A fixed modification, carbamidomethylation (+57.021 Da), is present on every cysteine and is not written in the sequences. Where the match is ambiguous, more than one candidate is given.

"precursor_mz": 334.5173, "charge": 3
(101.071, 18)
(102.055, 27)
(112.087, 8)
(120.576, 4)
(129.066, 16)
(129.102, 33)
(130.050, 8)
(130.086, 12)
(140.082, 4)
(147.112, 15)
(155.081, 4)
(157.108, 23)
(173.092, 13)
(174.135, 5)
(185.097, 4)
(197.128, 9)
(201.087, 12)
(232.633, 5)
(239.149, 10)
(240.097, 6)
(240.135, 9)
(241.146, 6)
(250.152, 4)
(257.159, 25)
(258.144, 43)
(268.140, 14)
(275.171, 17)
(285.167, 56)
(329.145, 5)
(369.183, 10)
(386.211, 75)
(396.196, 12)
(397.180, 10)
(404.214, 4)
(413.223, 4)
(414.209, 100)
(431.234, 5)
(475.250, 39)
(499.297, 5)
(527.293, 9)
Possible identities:
1) RQEIAEQK (confidence 0.99)
Mods: none | Calculated mass: 1000.5302 Da | Precursor error: -0.1 ppm | Explained intensity: 80% | Bonds covered: 6 of 7 | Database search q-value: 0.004 | Observed mass: 1000.530 Da | Stretches of unproven order: R1-Q2
Labelled peaks:
m/z 101.071: immonium Q
m/z 102.055: immonium E
m/z 112.087: immonium R-NH3
m/z 129.102: y1-H2O
m/z 130.086: y1-NH3
m/z 147.112: y1
m/z 173.092: int(AE-CO)
m/z 201.087: int(AE)
m/z 257.159: y2-H2O
m/z 258.144: y2-NH3
m/z 268.140: b2-NH3
m/z 275.171: y2
m/z 285.167: b2
m/z 329.145: int(AEQ)
m/z 386.211: a3
m/z 396.196: b3-H2O
m/z 397.180: b3-NH3
m/z 404.214: y3
m/z 414.209: b3
m/z 475.250: y4
m/z 499.297: a4
m/z 527.293: b4

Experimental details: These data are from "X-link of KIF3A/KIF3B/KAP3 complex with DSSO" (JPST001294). The sample was taken from Mus musculus. Sample details: material: purified KIF3A/KIF3B/KAP3 protein complex; treatment: cross-linked with DSSO. Protease for the digest: trypsin. The instrument was Q Exactive, and the fragmentation method was HCD.